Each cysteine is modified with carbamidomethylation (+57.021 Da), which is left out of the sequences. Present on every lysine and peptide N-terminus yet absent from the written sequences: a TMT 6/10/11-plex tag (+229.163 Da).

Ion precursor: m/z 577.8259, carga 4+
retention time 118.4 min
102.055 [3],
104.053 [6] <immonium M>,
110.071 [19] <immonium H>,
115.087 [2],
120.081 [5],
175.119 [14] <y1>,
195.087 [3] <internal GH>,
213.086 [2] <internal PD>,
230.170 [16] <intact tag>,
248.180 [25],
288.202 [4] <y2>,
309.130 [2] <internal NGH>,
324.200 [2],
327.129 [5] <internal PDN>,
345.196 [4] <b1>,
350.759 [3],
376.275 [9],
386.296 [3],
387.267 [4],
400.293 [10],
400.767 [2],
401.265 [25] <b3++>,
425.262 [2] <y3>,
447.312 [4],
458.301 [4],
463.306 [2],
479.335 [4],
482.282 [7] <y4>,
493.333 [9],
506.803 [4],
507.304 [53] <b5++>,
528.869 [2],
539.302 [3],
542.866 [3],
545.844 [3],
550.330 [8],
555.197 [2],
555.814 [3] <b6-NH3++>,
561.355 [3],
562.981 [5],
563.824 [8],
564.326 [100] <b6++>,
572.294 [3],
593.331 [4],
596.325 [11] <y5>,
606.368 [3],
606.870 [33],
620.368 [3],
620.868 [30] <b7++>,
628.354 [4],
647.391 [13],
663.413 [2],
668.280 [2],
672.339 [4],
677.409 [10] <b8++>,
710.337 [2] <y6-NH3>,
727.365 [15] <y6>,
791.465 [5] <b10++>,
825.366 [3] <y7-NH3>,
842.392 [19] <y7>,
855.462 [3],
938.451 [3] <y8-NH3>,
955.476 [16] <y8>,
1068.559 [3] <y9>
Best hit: DVKPDNILLDMNGHIR
Estimated probability: 99%
Modifications: only the fixed ones | Elemental formula: C95[13C]8H172N26[15N]2O29S | Matched intensity: 65% | Backbone bonds with an ion: 13 of 15 | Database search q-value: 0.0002 | From protein: Serine/threonine-protein kinase MRCK gamma (Cdc42bpg, Q80UW5) | Location: 195-210 | Protein's organism: Mus musculus | Neutral mass: 2307.274 Da

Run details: The sample was sourced from Mus musculus. The sample was digested using trypsin. Mass spectrometer Q Exactive, fragmentation HCD.